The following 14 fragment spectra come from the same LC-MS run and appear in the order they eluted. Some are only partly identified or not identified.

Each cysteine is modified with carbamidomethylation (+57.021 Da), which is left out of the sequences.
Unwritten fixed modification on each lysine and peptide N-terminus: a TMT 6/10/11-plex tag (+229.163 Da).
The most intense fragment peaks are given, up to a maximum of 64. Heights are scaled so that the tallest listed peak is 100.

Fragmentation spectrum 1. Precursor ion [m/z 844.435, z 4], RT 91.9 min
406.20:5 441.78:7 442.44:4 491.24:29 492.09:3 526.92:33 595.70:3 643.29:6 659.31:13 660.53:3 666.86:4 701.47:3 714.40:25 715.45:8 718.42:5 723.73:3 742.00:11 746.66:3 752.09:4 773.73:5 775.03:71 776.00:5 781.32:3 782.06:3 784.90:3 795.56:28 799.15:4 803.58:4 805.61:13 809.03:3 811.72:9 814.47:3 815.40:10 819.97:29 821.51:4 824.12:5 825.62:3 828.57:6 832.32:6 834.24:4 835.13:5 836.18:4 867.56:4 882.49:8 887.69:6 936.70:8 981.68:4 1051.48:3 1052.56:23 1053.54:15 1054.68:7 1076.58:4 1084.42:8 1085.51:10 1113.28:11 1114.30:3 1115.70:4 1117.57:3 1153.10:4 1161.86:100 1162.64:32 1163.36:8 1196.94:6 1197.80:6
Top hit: AEAAAAPAVAPGPAQPGHVS(+79.97)PTPATTSPGEK selected as M+1 (0.35); alternatively AEAAAAPAVAPGPAQPGHVSPTPATTS(+79.97)PGEK selected as M+1 (0.25); alternatively AEAAAAPAVAPGPAQPGHVSPT(+79.97)PATTSPGEK selected as M+1 (0.15); alternatively AEAAAAPAVAPGPAQPGHVSPTPATT(+79.97)SPGEK selected as M+1 (0.05)
Organism: Mus musculus
Annotation, assuming the first: 491.24 is b9 2+, 526.92 is b10 2+, 643.29 is b5, 659.31 is y4, 714.40 is b6, 715.45 is b6 13C, 775.03 is y21 3+, 882.49 is b8, 1052.56 is b10, 1053.54 is b10 13C, 1113.28 is y20 2+, 1161.86 is y21 2+

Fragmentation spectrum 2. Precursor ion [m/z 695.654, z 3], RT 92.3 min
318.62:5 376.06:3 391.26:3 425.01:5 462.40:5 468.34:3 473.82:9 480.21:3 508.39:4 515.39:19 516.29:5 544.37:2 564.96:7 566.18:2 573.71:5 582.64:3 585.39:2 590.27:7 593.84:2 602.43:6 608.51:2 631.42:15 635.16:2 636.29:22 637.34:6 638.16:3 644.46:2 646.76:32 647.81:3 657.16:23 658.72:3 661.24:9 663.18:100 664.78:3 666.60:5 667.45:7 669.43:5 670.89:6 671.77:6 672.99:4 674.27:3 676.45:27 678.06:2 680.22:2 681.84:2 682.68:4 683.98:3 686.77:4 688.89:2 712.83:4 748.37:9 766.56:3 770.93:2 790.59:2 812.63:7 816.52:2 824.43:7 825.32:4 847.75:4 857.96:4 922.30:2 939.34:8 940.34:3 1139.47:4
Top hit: SHSLPN(+0.98)S(+79.97)LDYAQASER (0.60)
Annotation: 391.26 is y3, 468.34 is b7-H3PO4 2+, 590.27 is y5, 631.42 is b9 2+, 636.29 is b4-H2O, 637.34 is b4-H2O 13C, 661.24 is y6, 663.18 is prec-H3PO4 3+, 712.83 is b10 2+, 748.37 is b11 2+, 816.52 is y14 2+, 824.43 is y7, 825.32 is y7 13C, 939.34 is y8, 940.34 is y8 13C

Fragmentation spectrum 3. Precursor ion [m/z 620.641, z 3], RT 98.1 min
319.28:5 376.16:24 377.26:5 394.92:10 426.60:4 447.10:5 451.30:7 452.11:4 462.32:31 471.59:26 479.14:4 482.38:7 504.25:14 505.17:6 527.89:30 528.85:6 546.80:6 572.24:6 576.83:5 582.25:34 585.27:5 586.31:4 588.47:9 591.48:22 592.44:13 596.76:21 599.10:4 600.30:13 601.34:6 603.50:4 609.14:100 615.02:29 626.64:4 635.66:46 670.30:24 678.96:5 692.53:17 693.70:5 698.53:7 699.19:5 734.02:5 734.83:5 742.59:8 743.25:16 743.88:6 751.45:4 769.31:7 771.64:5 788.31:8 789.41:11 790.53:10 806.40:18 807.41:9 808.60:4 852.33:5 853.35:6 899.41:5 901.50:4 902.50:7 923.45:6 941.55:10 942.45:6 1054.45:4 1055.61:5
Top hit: TS(+79.97)SIATALNTSGAGGSR (0.45); alternatively TSS(+79.97)IATALNTSGAGGSR (0.35); alternatively T(+79.97)SSIATALNTSGAGGSR (0.20)
Organism: Mus musculus
Annotation, assuming the first: 319.28 is y3, 376.16 is y4, 377.26 is y4 13C, 394.92 is y9-H2O 2+, 504.25 is y6, 505.17 is y6 13C, 527.89 is b8 2+, 582.25 is y13 2+, 585.27 is b3, 588.47 is prec-H3PO4 3+, 591.48 is y7, 600.30 is b4-H3PO4, 601.34 is b4-H3PO4 13C, 615.02 is prec-H2O 3+, 635.66 is b10 2+, 692.53 is y8, 693.70 is y8 13C, 743.25 is b13 2+, 769.31 is b5, 789.41 is y9-NH3, 806.40 is y9, 807.41 is y9 13C, 923.45 is b7-H2O, 941.55 is b7, 942.45 is b7 13C, 1054.45 is b8

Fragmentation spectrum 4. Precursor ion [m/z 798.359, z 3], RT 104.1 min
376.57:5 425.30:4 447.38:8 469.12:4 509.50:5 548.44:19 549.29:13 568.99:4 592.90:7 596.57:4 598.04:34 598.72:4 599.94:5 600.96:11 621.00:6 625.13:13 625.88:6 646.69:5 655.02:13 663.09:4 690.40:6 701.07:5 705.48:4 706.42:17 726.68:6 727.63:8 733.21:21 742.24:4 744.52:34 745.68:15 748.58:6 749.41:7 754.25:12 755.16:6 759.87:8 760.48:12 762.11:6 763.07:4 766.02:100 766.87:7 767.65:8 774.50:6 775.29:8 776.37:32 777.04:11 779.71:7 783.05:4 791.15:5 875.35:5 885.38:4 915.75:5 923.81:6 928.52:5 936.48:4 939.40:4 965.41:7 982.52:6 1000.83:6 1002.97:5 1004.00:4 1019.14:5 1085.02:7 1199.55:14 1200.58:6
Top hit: SHS(+79.97)S(+79.97)PSLNPDAS(+79.97)PVTAK (0.40); alternatively S(+79.97)HSS(+79.97)PSLNPDAS(+79.97)PVTAK (0.35); alternatively S(+79.97)HS(+79.97)SPSLNPDAS(+79.97)PVTAK (0.10); alternatively SHSS(+79.97)PS(+79.97)LNPDAS(+79.97)PVTAK (0.05)
Organism: Mus musculus
Annotation, assuming the first: 447.38 is y2, 548.44 is y3, 598.04 is y9 2+, 599.94 is b9-H3PO4 2+, 655.02 is y10 2+, 690.40 is b4-H3PO4, 706.42 is b10 2+, 744.52 is y5, 745.68 is y5 13C, 766.02 is prec-H3PO4 3+, 776.37 is b12-H3PO4 2+, 885.38 is b5, 982.52 is y7, 1199.55 is b8, 1200.58 is b8 13C

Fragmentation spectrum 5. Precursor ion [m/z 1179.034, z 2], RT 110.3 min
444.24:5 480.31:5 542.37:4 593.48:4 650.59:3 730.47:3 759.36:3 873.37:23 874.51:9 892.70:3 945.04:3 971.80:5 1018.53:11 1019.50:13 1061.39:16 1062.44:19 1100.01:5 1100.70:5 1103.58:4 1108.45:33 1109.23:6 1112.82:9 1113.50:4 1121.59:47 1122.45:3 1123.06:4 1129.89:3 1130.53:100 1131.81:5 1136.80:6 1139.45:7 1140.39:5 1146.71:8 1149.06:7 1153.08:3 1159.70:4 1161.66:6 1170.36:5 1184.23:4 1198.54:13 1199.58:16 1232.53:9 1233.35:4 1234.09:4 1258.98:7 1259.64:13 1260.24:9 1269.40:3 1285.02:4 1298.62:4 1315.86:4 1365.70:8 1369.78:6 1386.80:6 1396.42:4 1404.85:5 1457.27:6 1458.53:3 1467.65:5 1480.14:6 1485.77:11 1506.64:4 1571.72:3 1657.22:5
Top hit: SYLGPGS(+79.97)TSPLDNSNNPN(+0.98)GR (0.60)
Annotation: 444.24 is y4, 480.31 is b2, 593.48 is b3, 759.36 is y7, 873.37 is y8 or b7-H3PO4, 1061.39 is b9-H3PO4, 1130.53 is prec-H3PO4 2+, 1159.70 is b9, 1198.54 is y11, 1386.80 is b12-H3PO4

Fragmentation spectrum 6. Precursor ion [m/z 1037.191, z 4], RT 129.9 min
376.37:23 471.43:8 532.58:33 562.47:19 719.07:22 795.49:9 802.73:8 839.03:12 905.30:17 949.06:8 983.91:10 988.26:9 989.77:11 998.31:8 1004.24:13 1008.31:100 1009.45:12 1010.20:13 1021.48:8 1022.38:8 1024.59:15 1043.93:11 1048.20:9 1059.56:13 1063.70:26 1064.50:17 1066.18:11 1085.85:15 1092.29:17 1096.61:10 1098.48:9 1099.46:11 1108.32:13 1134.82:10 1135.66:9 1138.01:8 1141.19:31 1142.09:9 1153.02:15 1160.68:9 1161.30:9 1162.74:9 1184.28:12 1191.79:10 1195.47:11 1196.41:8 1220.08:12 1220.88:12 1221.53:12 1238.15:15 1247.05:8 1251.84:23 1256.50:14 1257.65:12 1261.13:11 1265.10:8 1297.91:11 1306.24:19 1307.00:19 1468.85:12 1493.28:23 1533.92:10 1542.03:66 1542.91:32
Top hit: GPSS(+79.97)QEDESGGLEDS(+79.97)PDRGACSTPEM(+15.99)PQFESVK selected as M+1 (0.25); alternatively GPSSQEDES(+79.97)GGLEDS(+79.97)PDRGACSTPEM(+15.99)PQFESVK selected as M+1 (0.25); alternatively GPSSQEDESGGLEDS(+79.97)PDRGACST(+79.97)PEM(+15.99)PQFESVK selected as M+1 (0.10); alternatively GPS(+79.97)SQEDESGGLEDS(+79.97)PDRGACSTPEM(+15.99)PQFESVK selected as M+1 (0.05)
Annotation, assuming the first: 376.37 is y1, 471.43 is b3, 532.58 is y7 2+, 562.47 is y3, 719.07 is y10 2+, 1063.70 is y7, 1096.61 is b19-H3PO4 2+, 1141.19 is y18 2+, 1261.13 is b21 2+, 1297.91 is y21-H3PO4 2+, 1306.24 is b23-H3PO4 2+, 1542.03 is b26 2+

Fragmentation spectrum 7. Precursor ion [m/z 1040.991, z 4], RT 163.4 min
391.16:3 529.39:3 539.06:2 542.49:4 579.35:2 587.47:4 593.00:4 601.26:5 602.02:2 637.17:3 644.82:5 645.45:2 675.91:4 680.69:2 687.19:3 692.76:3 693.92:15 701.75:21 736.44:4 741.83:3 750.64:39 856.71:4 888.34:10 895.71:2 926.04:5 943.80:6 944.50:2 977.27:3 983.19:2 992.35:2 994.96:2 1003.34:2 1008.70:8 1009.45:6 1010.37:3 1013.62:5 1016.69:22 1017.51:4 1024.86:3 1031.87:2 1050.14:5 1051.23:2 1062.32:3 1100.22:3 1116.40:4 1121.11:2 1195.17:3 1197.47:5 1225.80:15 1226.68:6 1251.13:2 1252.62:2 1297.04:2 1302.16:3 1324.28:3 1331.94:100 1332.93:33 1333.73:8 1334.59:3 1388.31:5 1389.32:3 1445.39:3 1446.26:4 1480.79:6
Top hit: RLSDS(+79.97)SFVANLPN(+0.98)GYMPDLQRPESSSSSPASPATER (0.45)
Annotation: 644.82 is b10-H3PO4 2+, 693.92 is b10 2+, 701.75 is b11-H3PO4 2+, 750.64 is b11 2+, 888.34 is y25 3+, 983.19 is b16-H3PO4 2+, 1016.69 is prec-H3PO4 4+, 1225.80 is y23 2+, 1331.94 is y25 2+, 1388.31 is y26 2+, 1445.39 is y27 2+, 1480.79 is y28 2+

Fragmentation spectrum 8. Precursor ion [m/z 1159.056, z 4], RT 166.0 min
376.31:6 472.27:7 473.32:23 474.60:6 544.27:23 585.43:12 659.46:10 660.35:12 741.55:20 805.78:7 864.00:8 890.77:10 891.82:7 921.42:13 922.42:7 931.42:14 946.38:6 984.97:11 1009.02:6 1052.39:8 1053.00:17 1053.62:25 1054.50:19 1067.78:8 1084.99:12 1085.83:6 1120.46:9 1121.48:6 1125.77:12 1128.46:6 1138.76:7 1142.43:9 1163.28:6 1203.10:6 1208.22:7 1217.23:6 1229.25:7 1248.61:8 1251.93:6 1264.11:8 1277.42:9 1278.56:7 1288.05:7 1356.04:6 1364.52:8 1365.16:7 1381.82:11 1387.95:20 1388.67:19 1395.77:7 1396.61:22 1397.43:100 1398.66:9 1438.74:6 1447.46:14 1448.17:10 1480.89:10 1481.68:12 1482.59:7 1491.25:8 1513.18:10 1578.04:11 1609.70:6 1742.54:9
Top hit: IELPNSTS(+79.97)TEVEMTPSSEASEPVQN(+0.98)GNLSHNIEAADAPK (0.60); alternatively IELPNSTS(+79.97)TEVEMTPSSEASEPVQNGNLSHN(+0.98)IEAADAPK (0.05); alternatively IELPNS(+79.97)TSTEVEMTPSSEASEPVQNGNLSHNIEAADAPK selected as M+1 (0.05)
Annotation, assuming the first: 376.31 is y1, 472.27 is b2, 473.32 is y2, 544.27 is y3, 585.43 is b3, 659.46 is y4, 1009.02 is y27 3+, 1053.62 is b8-H3PO4, 1054.50 is b8-H3PO4 13C, 1084.99 is y29 3+, 1381.82 is y11 or b10, 1396.61 is y25 2+, 1447.46 is y26 2+, 1480.89 is b11, 1513.18 is b26 2+ or y27 2+, 1578.04 is b28-H3PO4 2+, 1609.70 is b12

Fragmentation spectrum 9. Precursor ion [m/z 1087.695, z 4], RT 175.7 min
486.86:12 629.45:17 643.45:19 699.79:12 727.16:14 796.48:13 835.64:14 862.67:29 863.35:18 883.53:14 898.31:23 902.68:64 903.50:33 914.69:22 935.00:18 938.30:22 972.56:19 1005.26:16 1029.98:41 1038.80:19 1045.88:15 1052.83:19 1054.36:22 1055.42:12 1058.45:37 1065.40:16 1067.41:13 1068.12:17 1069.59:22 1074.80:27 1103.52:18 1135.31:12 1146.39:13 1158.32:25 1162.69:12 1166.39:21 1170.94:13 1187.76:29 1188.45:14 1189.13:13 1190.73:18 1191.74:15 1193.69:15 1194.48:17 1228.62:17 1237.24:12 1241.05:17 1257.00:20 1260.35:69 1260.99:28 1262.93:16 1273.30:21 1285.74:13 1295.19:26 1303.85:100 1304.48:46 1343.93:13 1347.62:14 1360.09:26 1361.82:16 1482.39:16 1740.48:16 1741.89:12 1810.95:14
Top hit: AASGITNQMS(+79.97)IDELSPCEEEAPSS(+79.97)PAEDEHNQN(+0.98)GNLD selected as M+1 (0.30); alternatively AASGITNQMSIDELS(+79.97)PCEEEAPSS(+79.97)PAEDEHNQNGNLD selected as M+2 (0.25); alternatively AASGITNQMS(+79.97)IDELSPCEEEAPSS(+79.97)PAEDEHN(+0.98)QNGNLD selected as M+1 (0.05); alternatively AASGITNQMS(+79.97)IDELSPCEEEAPSS(+79.97)PAEDEHNQNGN(+0.98)LD selected as M+1 (0.05)
Annotation, assuming the first: 629.45 is b5, 902.68 is y16 2+, 972.56 is b8, 1058.45 is b18-H3PO4 2+ or y19-H2O 2+, 1067.41 is y19 2+, 1103.52 is b9, 1187.76 is b20-H3PO4 2+, 1260.35 is y22 2+, 1285.74 is b11-H3PO4 or y11, 1303.85 is y23 2+, 1810.95 is y32-H3PO4 2+ or b15-NH3

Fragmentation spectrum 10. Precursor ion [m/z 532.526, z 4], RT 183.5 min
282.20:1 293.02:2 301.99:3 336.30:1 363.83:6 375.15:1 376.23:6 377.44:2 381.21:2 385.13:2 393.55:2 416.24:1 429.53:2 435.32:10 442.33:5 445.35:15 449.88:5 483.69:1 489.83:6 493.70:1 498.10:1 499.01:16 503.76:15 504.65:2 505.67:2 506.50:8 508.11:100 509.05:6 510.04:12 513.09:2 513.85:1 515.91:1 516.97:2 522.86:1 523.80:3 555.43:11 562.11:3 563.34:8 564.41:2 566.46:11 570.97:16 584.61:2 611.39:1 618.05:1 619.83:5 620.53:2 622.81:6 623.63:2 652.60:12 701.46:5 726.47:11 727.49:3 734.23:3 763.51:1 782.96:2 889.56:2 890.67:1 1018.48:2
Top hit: SVFYYEILNS(+79.97)PEK (0.99)
Molecular formula: C91[13C]8H150N17[15N]2O30P
Bond coverage: 7 of 12
Annotation: 376.23 is y1, 442.33 is y5 2+, 445.35 is b5 2+, 449.88 is y6-H3PO4 2+, 489.83 is y6-H2O 2+, 499.01 is y6 2+, 506.50 is y7-H3PO4 2+, 508.11 is prec-H3PO4 4+, 510.04 is b6 2+, 555.43 is y7 2+, 563.34 is b3, 564.41 is b3 13C, 566.46 is b7 2+, 570.97 is y8-H3PO4 2+, 619.83 is y8 2+, 622.81 is b8 2+, 652.60 is y9-H3PO4 2+, 701.46 is y9 2+, 726.47 is b4, 727.49 is b4 13C, 734.23 is y10-H3PO4 2+, 1018.48 is b6

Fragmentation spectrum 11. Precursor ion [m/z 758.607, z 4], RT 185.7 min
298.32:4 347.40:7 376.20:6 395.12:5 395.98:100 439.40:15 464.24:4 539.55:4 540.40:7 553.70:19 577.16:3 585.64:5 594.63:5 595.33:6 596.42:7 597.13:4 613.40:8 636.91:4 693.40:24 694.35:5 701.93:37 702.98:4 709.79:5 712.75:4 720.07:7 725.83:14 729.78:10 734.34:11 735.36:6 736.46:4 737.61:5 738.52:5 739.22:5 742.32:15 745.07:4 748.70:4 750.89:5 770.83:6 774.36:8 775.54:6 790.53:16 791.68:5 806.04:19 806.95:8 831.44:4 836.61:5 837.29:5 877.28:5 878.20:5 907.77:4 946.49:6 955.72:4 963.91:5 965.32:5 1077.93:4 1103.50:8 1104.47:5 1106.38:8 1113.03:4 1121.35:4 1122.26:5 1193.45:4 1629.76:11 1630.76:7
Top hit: YAYFN(+0.98)GCSSPTAPLS(+79.97)PMSPPGYK (0.90)
Molecular formula: C129[13C]8H202N27[15N]2O42PS2
Bond coverage: 12 of 22
Organism: Mus musculus
Annotation: 347.40 is y4 2+, 376.20 is y1, 395.98 is y5 2+, 439.40 is y6 2+, 464.24 is b2, 553.70 is y8 2+ or b7 2+, 596.42 is y3, 636.91 is y9 2+, 693.40 is y4, 694.35 is y4 13C, 734.34 is prec-H3PO4 4+, 742.32 is y11 2+, 774.36 is b4, 790.53 is y5, 791.68 is y5 13C, 946.49 is b6, 1077.93 is b17 2+, 1106.38 is b7, 1193.45 is b8, 1629.76 is b13-NH3, 1630.76 is b13-NH3 13C

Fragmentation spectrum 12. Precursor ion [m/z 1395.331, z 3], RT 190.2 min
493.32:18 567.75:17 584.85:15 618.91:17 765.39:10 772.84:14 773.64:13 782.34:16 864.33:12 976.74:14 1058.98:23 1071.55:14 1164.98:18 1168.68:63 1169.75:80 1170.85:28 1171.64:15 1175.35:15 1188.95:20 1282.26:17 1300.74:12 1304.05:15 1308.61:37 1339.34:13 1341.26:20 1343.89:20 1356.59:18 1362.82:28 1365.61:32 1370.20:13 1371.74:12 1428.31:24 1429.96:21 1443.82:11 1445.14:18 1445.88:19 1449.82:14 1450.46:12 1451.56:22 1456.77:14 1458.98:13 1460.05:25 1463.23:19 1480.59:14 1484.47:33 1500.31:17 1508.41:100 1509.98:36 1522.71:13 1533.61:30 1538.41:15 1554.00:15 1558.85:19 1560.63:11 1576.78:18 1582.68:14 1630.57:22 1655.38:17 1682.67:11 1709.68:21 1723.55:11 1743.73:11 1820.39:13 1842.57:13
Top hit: GHDLSPLASDILT(+79.97)N(+0.98)TSGSMDEGDDYLPPTTPAVEK selected as M+1 (0.40); alternatively GHDLS(+79.97)PLASDILTNTSGSMDEGDDYLPPTTPAVEK selected as M+2 (0.25)
Annotation, assuming the first: 584.85 is y9 2+, 1071.55 is y8, 1168.68 is y9, 1169.75 is y20 2+, 1370.20 is b24 2+, 1451.56 is b25 2+, 1508.41 is b26 2+, 1533.61 is y27-H3PO4 2+, 1582.68 is y27 2+

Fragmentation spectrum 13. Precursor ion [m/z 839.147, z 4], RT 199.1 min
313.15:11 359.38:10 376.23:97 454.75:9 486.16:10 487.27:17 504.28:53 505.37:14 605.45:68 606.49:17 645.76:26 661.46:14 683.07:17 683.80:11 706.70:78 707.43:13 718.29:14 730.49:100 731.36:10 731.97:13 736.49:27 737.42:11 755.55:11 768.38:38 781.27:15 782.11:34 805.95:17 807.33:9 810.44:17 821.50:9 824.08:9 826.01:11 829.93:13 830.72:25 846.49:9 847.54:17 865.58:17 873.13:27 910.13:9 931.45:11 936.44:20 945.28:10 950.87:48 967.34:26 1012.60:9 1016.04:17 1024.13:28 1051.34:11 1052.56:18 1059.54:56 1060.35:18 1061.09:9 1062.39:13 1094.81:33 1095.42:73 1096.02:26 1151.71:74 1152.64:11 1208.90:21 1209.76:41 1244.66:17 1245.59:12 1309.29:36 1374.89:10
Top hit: SEPSS(+79.97)PDHGSSAIEQDLAALDAEMTQK selected as M+1 (0.70); alternatively SEPS(+79.97)SPDHGSSAIEQDLAALDAEMTQK selected as M+1 (0.15); alternatively SEPSSPDHGS(+79.97)SAIEQDLAALDAEMTQK selected as M+1 (0.05); alternatively S(+79.97)EPSSPDHGSSAIEQDLAALDAEMTQK selected as M+1 (0.05)
Annotation, assuming the first: 376.23 is y1, 487.27 is y2-NH3, 504.28 is y2, 505.37 is y2 13C, 605.45 is y3, 606.49 is y3 13C, 645.76 is b10 2+, 736.49 is y4, 737.42 is y4 13C, 781.27 is b13 2+, 782.11 is y20 3+, 865.58 is y5, 910.13 is b15 2+, 936.44 is y6, 967.34 is b16 2+, 1024.13 is b17 2+, 1059.54 is b18 2+, 1095.42 is b19 2+, 1151.71 is b20 2+, 1208.90 is b21 2+, 1244.66 is b22 2+, 1309.29 is b23 2+, 1374.89 is b24 2+

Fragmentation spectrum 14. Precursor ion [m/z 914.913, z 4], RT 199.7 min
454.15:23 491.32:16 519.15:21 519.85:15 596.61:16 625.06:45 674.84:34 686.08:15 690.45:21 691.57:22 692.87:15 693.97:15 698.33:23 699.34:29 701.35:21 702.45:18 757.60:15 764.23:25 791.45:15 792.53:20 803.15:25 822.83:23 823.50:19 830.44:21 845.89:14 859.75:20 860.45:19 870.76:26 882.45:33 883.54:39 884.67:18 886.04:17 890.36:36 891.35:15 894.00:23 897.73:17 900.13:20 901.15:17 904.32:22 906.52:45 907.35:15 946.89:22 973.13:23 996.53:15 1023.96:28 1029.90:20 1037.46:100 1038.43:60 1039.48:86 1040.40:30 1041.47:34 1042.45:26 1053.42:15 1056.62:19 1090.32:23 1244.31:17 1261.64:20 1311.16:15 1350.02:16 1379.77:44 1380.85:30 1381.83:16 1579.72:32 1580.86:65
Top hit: LYQSAGGMPGGMPGGFPGGGAPPSGGASS(+79.97)GPTIEEVD selected as M+1 (0.20); alternatively LYQSAGGMPGGMPGGFPGGGAPPSGGAS(+79.97)SGPTIEEVD selected as M+1 (0.15); alternatively LYQSAGGMPGGMPGGFPGGGAPPSGGASSGPT(+79.97)IEEVD selected as M+1 (0.15); alternatively LYQSAGGMPGGMPGGFPGGGAPPS(+79.97)GGASSGPTIEEVD selected as M+1 (0.10)
Annotation, assuming the first: 491.32 is y4, 625.06 is b11 2+, 792.53 is b5, 890.36 is prec-H3PO4 4+, 906.52 is b7, 907.35 is b7 13C, 946.89 is b18 2+, 1037.46 is b8, 1038.43 is b8 13C, 1039.48 is b21 2+, 1379.77 is b12, 1380.85 is b12 13C, 1579.72 is y16

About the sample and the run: The sample was sourced from Mus musculus. The sample: material: striatum; treatment: L-DOPA; extract: phosphopeptide enrichment (Fe-NTA). enzyme=trypsin. Fragmentation was carried out by CID, with Orbitrap Fusion as the instrument. Fragment m/z values are accurate only to about 0.5.